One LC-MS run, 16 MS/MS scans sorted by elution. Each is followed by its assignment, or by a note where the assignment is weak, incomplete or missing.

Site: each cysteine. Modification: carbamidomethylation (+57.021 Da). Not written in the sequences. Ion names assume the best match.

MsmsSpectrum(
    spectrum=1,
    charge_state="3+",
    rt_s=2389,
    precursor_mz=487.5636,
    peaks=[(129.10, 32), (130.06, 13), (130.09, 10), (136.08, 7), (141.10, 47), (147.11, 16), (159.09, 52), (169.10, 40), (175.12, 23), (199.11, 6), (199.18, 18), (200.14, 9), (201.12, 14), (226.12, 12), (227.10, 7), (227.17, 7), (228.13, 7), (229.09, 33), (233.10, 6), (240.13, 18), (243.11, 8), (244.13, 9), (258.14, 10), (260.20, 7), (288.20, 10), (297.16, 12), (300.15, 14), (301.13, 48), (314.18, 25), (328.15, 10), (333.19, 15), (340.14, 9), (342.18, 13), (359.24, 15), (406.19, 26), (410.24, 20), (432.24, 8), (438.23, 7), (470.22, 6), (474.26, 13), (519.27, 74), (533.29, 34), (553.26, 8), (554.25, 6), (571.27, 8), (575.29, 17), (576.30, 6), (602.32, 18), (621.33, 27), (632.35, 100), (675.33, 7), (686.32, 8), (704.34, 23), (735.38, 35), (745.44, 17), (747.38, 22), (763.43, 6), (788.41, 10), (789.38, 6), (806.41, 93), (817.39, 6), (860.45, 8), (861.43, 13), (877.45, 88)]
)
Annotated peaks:
| m/z | ion |
|---|---|
| 129.10 | y1-H2O |
| 130.09 | y1-NH3 |
| 147.11 | y1 |
| 159.09 | Imm-W |
| 226.12 | b2-H2O |
| 227.10 | b2-NH3 |
| 244.13 | b2 |
| 333.19 | y2 |
| 470.22 | b4 |
| 553.26 | b5-H2O |
| 554.25 | b5-NH3 |
| 571.27 | b5 |
| 575.29 | y4 |
| 686.32 | y5-H2O |
| 704.34 | y5 |
ID: DKPETWENQWK
Reliability: 0.99
Matched intensity: 18%
Cleavages seen: 7 of 10
Protein: Methylsterol monooxygenase 1 (MSMO1, Q15800)
Residues whose order the peaks leave open: D1-K2, P3-E4, N8-Q9

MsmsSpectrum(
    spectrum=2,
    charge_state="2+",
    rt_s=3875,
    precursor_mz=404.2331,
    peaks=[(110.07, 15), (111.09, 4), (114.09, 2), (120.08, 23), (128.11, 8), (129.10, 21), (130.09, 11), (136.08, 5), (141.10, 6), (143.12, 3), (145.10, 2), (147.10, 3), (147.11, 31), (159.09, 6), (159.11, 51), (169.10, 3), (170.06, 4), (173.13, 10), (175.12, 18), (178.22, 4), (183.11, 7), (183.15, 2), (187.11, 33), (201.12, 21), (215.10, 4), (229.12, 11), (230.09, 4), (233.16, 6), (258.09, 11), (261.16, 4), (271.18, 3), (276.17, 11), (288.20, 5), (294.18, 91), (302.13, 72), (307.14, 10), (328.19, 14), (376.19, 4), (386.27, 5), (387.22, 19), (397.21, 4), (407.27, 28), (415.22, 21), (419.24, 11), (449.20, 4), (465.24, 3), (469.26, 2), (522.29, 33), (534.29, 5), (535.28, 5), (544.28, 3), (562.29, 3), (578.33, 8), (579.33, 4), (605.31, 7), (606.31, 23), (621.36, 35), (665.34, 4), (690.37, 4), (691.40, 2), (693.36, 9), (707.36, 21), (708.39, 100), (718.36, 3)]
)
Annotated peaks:
| m/z | ion |
|---|---|
| 120.08 | Imm-F |
| 129.10 | y1-H2O |
| 130.09 | y1-NH3 |
| 147.11 | y1 |
| 159.11 | a2 |
| 169.10 | b2-H2O |
| 187.11 | b2 |
| 201.12 | internal DI-CO |
| 215.10 | internal VD |
| 229.12 | internal DI |
| 233.16 | internal IF-CO |
| 261.16 | internal IF |
| 276.17 | y2-H2O |
| 294.18 | y2 |
| 302.13 | internal SVD |
| 328.19 | internal VDI |
| 376.19 | internal DIF |
| 407.27 | y3 |
| 415.22 | internal SVDI |
| 522.29 | y4 |
| 621.36 | y5 |
| 708.39 | y6 |
ID: VSVDIFK
Reliability: 0.99
Matched intensity: 69%
Cleavages seen: 6 of 6
Protein: ATP-binding cassette sub-family A member 2 (ABCA2, Q9BZC7)
Residues whose order the peaks leave open: none

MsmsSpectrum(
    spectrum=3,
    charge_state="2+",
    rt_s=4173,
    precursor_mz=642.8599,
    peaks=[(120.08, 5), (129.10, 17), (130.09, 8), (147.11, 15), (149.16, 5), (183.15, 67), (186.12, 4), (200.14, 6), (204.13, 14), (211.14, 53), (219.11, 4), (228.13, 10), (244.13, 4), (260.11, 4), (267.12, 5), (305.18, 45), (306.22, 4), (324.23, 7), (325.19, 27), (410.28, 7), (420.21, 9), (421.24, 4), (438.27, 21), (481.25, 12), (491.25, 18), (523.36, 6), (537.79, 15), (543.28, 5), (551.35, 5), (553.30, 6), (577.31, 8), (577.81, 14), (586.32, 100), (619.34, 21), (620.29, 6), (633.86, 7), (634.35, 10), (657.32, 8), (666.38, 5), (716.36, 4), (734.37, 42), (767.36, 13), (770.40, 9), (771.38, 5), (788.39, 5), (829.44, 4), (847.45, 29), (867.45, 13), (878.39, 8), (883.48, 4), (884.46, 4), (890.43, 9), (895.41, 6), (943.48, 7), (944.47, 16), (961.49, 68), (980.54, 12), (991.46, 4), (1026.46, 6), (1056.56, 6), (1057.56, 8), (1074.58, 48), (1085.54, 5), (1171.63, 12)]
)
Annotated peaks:
| m/z | ion |
|---|---|
| 129.10 | y1-H2O |
| 130.09 | y1-NH3 |
| 147.11 | y1 |
| 183.15 | a2 |
| 200.14 | internal NL-CO |
| 211.14 | b2 |
| 228.13 | internal NL |
| 325.19 | b4 |
| 410.28 | a5 |
| 438.27 | b5 |
| 537.79 | y11^2 |
| 577.31 | y12-H2O^2 |
| 577.81 | y12-NH3^2 |
| 586.32 | y12^2 |
| 633.86 | precursor-H2O^2 |
| 634.35 | precursor-NH3^2 |
| 829.44 | y8-H2O |
| 847.45 | y8 |
| 1056.56 | y11-H2O |
| 1057.56 | y11-NH3 |
| 1074.58 | y11 |
| 1171.63 | y12 |
ID: LPGGLTDSLGNLK
Reliability: 0.90
Matched intensity: 52%
Cleavages seen: 5 of 12
Protein: NLR family CARD domain-containing protein 4 (NLRC4, Q9NPP4)
Residues whose order the peaks leave open: T6-L12
Likely also present: QKFETPGIMQFTNEEK (3+), giving y5 620.29, y6 767.36, b7 788.39, y7 895.41, y8 1026.46

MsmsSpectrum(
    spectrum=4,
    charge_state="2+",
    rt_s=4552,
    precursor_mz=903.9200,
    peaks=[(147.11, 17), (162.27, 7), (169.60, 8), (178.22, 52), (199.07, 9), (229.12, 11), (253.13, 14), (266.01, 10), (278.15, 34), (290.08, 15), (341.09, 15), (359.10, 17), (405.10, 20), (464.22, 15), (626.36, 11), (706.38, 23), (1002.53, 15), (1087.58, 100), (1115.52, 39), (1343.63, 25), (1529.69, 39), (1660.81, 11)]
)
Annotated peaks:
| m/z | ion |
|---|---|
| 147.11 | y1 |
| 278.15 | y2 |
| 464.22 | y4 |
| 626.36 | b5 |
| 1115.52 | b10 |
| 1343.63 | b12 |
| 1529.69 | b14 |
ID: LRDLQGAMDDLDADMK
Reliability: 0.90
Matched intensity: 36%
Cleavages seen: 5 of 15
Protein: Utrophin (UTRN, P46939)
Residues whose order the peaks leave open: L1-Q5, G6-D10, L11-D12, A13-D14

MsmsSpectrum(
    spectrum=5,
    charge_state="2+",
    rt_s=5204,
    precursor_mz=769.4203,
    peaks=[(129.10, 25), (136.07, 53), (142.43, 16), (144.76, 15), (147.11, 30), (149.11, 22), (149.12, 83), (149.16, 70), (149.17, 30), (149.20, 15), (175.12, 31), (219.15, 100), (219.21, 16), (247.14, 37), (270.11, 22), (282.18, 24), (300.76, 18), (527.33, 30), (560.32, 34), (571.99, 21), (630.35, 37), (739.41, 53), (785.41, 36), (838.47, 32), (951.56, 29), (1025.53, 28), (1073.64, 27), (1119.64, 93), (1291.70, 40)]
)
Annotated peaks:
| m/z | ion |
|---|---|
| 129.10 | y1-H2O |
| 147.11 | y1 |
| 219.15 | a2 |
| 247.14 | b2 |
| 270.11 | internal GDP |
| 282.18 | internal PAL |
| 560.32 | y10^2 |
| 739.41 | y6 |
| 838.47 | y7 |
| 951.56 | y8 |
| 1119.64 | y10 |
| 1291.70 | y12 |
ID: FVGDPALVLNDIHK
Reliability: 0.90
Matched intensity: 49%
Cleavages seen: 6 of 13
Protein: Dystroglycan 1 (DAG1, Q14118)
Residues whose order the peaks leave open: F1-V2, G3-D4, P5-A6, L9-H13

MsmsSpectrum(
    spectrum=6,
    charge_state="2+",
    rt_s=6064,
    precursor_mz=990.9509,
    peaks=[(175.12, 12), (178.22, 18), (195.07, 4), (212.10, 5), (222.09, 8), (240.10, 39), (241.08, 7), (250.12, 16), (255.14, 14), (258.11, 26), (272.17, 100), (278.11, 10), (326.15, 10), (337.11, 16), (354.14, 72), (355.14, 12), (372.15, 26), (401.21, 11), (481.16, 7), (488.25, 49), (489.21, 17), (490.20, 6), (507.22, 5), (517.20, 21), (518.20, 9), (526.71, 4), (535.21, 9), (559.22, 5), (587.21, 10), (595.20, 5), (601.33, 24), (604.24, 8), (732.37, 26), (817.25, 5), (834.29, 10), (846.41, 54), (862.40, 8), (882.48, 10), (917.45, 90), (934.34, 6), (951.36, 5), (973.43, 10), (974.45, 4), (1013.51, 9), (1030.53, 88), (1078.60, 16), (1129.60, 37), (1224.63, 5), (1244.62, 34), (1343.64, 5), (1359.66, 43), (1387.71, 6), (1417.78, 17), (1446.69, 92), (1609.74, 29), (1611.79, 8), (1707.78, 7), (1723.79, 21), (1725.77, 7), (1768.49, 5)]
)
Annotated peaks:
| m/z | ion |
|---|---|
| 175.12 | y1 |
| 240.10 | b2-H2O |
| 241.08 | b2-NH3 |
| 250.12 | internal NY-CO |
| 255.14 | y2-NH3 |
| 258.11 | b2 |
| 272.17 | y2 |
| 278.11 | internal NY |
| 354.14 | b3-H2O |
| 372.15 | b3 |
| 401.21 | y3 |
| 481.16 | internal YSDD |
| 488.25 | y4 |
| 507.22 | a4 |
| 517.20 | b4-H2O |
| 535.21 | b4 |
| 601.33 | y5 |
| 604.24 | b5-H2O |
| 732.37 | y6 |
| 834.29 | b7-H2O |
| 846.41 | y7 |
| 862.40 | y15^2 |
| 917.45 | y8 |
| 934.34 | b8-NH3 |
| 951.36 | b8 |
| 1013.51 | y9-NH3 |
| 1030.53 | y9 |
| 1129.60 | y10 |
| 1244.62 | y11 |
| 1359.66 | y12 |
| 1446.69 | y13 |
| 1609.74 | y14 |
| 1723.79 | y15 |
ID: EQNYSDDVLANMISEPR
Reliability: 0.99
Matched intensity: 81%
Cleavages seen: 15 of 16
Protein: Amyloid-beta precursor protein (APP, P05067)
Residues whose order the peaks leave open: E1-Q2

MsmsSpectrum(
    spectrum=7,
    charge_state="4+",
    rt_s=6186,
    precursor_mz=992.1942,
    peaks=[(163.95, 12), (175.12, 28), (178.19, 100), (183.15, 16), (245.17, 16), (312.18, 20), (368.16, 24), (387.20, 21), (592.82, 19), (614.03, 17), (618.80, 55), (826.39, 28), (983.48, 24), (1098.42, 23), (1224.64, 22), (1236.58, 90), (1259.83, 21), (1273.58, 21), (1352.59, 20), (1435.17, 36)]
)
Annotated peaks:
| m/z | ion |
|---|---|
| 175.12 | y1 |
| 312.18 | y2 |
| 618.80 | y10^2 |
| 826.39 | y6 |
| 1098.42 | b9 |
| 1236.58 | y10 |
ID: GSMYM(+15.99)QQQQPLLSTQDFNMAADIDPQNADVYHHR
Reliability: 0.30
Not ruled out: GSM(+15.99)YMQQQQPLLSTQDFNMAADIDPQNADVYHHR [0.20]; GSMYMQQQQPLLSTQDFNM(+15.99)AADIDPQNADVYHHR [0.10]; anything else [0.40]
Same sequence; the site is what is uncertain.

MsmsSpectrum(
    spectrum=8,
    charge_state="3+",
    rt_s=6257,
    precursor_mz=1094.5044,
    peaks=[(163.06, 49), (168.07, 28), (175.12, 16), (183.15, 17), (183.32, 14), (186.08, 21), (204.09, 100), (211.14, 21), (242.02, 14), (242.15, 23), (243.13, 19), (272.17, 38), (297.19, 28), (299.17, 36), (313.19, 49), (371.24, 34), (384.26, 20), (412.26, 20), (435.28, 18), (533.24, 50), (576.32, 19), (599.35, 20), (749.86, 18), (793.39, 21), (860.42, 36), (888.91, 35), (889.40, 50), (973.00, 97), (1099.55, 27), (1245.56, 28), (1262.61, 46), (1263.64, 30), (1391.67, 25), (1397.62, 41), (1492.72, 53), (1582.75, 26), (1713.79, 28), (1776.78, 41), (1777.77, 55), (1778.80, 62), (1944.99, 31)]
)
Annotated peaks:
| m/z | ion |
|---|---|
| 175.12 | y1 |
| 243.13 | b2 |
| 272.17 | y2 |
| 371.24 | y3 |
| 599.35 | y5 |
| 1099.55 | y9 |
| 1262.61 | y10 |
| 1391.67 | y11 |
| 1492.72 | y12 |
ID: IEPAKPAMVDDESDYQTEYEEELLDVPR
Reliability: 0.90
Matched intensity: 20%
Cleavages seen: 9 of 27
Protein: Patatin-like phospholipase domain-containing protein 7 (PNPLA7, Q6ZV29)
Residues whose order the peaks leave open: I1-E2, P3-Q16, E20-L23, L24-D25

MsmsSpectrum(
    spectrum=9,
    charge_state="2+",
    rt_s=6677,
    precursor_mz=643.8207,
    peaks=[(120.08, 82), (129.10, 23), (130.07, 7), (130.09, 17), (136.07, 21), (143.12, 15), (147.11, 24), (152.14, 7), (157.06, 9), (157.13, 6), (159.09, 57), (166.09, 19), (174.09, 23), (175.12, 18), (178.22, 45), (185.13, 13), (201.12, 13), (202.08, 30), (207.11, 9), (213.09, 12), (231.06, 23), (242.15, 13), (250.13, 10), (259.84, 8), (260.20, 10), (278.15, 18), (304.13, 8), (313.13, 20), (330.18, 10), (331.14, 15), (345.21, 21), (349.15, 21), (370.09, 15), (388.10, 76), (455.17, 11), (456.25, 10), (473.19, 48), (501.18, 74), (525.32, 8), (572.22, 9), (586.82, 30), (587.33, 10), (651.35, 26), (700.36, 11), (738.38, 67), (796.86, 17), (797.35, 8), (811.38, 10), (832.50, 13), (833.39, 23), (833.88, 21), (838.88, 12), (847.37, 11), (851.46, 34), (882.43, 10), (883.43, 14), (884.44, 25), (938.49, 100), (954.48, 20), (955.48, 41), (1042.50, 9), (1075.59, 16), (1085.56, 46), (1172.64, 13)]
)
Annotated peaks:
| m/z | ion |
|---|---|
| 120.08 | Imm-F |
| 174.09 | a2 |
| 175.12 | y1 |
| 202.08 | b2 |
| 331.14 | b3-H2O |
| 349.15 | b3 |
| 651.35 | y5 |
| 738.38 | y6 |
| 851.46 | y7 |
| 938.49 | y8 |
| 1085.56 | y9 |
ID: NSFSLSSFLER
Reliability: 0.99
Matched intensity: 31%
Cleavages seen: 6 of 10
Protein: Sorting nexin-25 (SNX25, Q9H3E2)
Residues whose order the peaks leave open: N1-S2, S7-E10

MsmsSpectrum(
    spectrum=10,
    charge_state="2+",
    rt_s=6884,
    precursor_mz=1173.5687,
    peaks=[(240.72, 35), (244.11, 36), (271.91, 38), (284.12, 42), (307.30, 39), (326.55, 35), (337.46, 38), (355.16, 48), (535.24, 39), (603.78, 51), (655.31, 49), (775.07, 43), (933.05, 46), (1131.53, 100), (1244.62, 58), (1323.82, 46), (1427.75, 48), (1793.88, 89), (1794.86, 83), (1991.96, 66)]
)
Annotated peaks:
| m/z | ion |
|---|---|
| 284.12 | internal PGE |
| 355.16 | b4 |
| 535.24 | b6-H2O |
| 1131.53 | y11 |
| 1244.62 | y12 |
| 1793.88 | y17 |
| 1991.96 | y19 |
ID: APGEPTPASFFIGDQNGDAVLSR
Reliability: 0.60
Not ruled out: anything else [0.40]

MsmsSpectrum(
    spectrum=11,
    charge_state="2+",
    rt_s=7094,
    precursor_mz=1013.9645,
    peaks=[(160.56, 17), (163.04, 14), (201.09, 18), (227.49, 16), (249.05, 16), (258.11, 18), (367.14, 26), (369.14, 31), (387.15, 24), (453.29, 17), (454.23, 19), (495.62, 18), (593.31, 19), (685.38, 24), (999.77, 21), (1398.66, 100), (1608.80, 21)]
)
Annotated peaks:
| m/z | ion |
|---|---|
| 201.09 | internal AE |
| 258.11 | b3 |
| 369.14 | b4-H2O |
| 387.15 | b4 |
| 685.38 | y5 |
| 1398.66 | y11 |
ID: EGAEIEPWEDADYLVYK
Reliability: 0.90
Matched intensity: 51%
Cleavages seen: 4 of 16
Protein: USP6 N-terminal-like protein (USP6NL, Q92738)
Residues whose order the peaks leave open: E1-A3, I5-E6, P7-D12, Y13-K17

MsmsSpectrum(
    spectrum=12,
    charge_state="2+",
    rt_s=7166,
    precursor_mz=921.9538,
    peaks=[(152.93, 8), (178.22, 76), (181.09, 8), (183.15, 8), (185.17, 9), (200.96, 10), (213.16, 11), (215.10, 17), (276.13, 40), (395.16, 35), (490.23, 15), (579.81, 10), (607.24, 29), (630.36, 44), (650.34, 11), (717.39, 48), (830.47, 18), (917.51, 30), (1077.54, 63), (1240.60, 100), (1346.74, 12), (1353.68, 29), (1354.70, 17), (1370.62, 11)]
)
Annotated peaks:
| m/z | ion |
|---|---|
| 215.10 | b2 |
| 276.13 | internal FQ |
| 490.23 | b4 |
| 630.36 | y6 |
| 717.39 | y7 |
| 830.47 | y8 |
| 917.51 | y9 |
| 1077.54 | y10 |
| 1240.60 | y11 |
| 1353.68 | y12 |
ID: DVFQLYCSLSPGTTVR
Reliability: 0.99
Matched intensity: 61%
Cleavages seen: 8 of 15
Protein: GATOR1 complex protein NPRL2 (NPRL2, Q8WTW4)
Residues whose order the peaks leave open: D1-V2, F3-Q4, P11-R16

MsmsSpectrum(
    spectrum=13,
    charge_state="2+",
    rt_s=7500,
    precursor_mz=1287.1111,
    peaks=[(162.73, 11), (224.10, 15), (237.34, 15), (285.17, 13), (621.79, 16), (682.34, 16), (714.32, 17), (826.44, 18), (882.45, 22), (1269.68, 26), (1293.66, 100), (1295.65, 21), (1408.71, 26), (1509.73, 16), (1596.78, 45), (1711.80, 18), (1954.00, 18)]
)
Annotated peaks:
| m/z | ion |
|---|---|
| 682.34 | y6 |
| 882.45 | y8 |
| 1293.66 | y12 |
| 1408.71 | y13 |
| 1509.73 | y14 |
| 1596.78 | y15 |
| 1711.80 | y16 |
ID: LNFSGETLDSTDPSNLSLMAYAAR
Reliability: 0.90
Matched intensity: 59%
Cleavages seen: 7 of 23
Protein: NLR family member X1 (NLRX1, Q86UT6)
Residues whose order the peaks leave open: L1-L8, P13-L16, S17-L18, M19-R24

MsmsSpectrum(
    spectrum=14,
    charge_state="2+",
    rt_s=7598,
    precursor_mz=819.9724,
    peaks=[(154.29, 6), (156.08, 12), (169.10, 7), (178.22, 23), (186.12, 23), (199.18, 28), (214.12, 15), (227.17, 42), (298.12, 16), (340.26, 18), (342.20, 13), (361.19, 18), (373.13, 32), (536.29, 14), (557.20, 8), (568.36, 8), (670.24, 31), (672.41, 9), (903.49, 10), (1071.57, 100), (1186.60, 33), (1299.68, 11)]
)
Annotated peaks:
| m/z | ion |
|---|---|
| 169.10 | internal PA |
| 199.18 | a2 |
| 227.17 | b2 |
| 340.26 | b3 |
| 342.20 | internal LLD |
| 536.29 | y10^2 |
| 568.36 | b5 |
| 903.49 | y8 |
| 1071.57 | y10 |
| 1186.60 | y11 |
| 1299.68 | y12 |
ID: LLLLDPATGELQLSR
Reliability: 0.90
Matched intensity: 60%
Cleavages seen: 5 of 14
Protein: Cadherin EGF LAG seven-pass G-type receptor 1 (CELSR1, Q9NYQ6)
Residues whose order the peaks leave open: P6-A7, T8-R15

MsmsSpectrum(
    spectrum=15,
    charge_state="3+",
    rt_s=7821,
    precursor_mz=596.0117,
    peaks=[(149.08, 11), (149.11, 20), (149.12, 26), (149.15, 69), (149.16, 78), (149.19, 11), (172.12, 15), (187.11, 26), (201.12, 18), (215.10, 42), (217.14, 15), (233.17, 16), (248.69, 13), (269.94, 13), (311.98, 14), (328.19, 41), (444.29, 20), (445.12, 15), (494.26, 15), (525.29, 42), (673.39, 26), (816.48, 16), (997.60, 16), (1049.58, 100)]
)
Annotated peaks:
| m/z | ion |
|---|---|
| 187.11 | a2 |
| 201.12 | internal SL |
| 215.10 | b2 |
| 328.19 | b3 |
| 525.29 | y9^2 |
| 673.39 | y12^2 |
| 1049.58 | y9 |
ID: DVIIPAKPPVSFFSLR
Reliability: 0.90
Matched intensity: 44%
Cleavages seen: 4 of 15
Protein: Thioredoxin domain-containing protein 11 (TXNDC11, Q6PKC3)
Residues whose order the peaks leave open: D1-V2, P5-K7, P8-R16

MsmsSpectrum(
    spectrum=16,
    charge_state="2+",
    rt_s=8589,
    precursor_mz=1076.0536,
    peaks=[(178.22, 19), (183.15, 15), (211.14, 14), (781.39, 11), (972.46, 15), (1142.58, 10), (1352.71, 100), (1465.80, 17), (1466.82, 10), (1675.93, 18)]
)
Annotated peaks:
| m/z | ion |
|---|---|
| 183.15 | internal PI-CO |
| 211.14 | internal PI |
| 781.39 | b8-H2O |
| 972.46 | y8 |
| 1142.58 | y10 |
| 1352.71 | y12 |
| 1465.80 | y13 |
| 1675.93 | y15 |
ID: GMGETPILPLGISYIEDFAK
Reliability: 0.90
Matched intensity: 87%
Cleavages seen: 5 of 19
Protein: Solute carrier organic anion transporter family member 1A2 (SLCO1A2, P46721)
Residues whose order the peaks leave open: G1-T5, P6-I7, P9-L10, G11-I12, S13-K20

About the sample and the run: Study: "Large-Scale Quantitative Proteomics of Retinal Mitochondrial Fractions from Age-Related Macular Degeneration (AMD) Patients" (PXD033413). Origin (species): Homo sapiens. RPE pellets freeze/thawed, differential centrifugation to organelle-enriched fraction; surfactant cocktail extraction, precipitation, on-pellet tryptic digestion; nano-LC (65 cm C18, 180 min) Orbitrap Fusion Lumos DDA, HCD, 240k MS1 (IonStar label-free). Conditions of this sample: material: retinal pigment epithelium, organelle-enriched fraction; clinical group: early AMD (Minnesota Grading System stage 2). For digestion, trypsin was used. Instrument | Orbitrap Fusion Lumos.